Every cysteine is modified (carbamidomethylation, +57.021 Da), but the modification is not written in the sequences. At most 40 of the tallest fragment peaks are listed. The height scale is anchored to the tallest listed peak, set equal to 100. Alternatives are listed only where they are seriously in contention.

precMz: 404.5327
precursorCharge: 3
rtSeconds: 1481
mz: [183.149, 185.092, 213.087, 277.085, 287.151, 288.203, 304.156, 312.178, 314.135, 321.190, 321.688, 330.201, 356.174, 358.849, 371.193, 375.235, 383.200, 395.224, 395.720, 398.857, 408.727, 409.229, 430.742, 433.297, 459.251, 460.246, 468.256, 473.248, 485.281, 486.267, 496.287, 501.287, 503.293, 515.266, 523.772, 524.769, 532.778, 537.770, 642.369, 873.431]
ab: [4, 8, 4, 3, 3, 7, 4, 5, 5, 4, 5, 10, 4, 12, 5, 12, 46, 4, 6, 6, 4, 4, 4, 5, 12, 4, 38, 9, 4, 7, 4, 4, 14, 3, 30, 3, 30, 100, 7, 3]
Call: M(ox)EEFRQSLR (prob. 99%)
Mods: oxidation on M1; Calculated mass: 1210.5765 Da; Bonds covered: 6 of 8; Protein match: NADH-ubiquinone oxidoreductase 49 kDa subunit-like protein (CTHT_0057080, G0SCG0); Residues: 377-385; Species: Chaetomium thermophilum; Residues the ladder does not order: E3-F4, L8-R9
Peaks accounted for: [(288.203, "y2"), (375.235, "y3"), (503.293, "y4"), (330.201, "y5²⁺"), (468.256, "y7²⁺"), (532.778, "y8²⁺"), (277.085, "b2"), (485.281, "y4-H2O"), (486.267, "y4-NH3"), (642.369, "y5-NH3"), (321.688, "y5-NH3²⁺"), (395.224, "y6-NH3²⁺"), (459.251, "y7-H2O²⁺"), (523.772, "y8-H2O²⁺"), (213.087, "b2-CH4SO"), (383.200, "parent-CH4SO³⁺"), (398.857, "parent-NH3³⁺")]

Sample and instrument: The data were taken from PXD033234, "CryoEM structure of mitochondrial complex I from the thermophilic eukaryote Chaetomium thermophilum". The biological material was derived from Thermochaetoides thermophila. Digestion protease: trypsin. MS2 spectra: HCD, acquired on Orbitrap Fusion Lumos.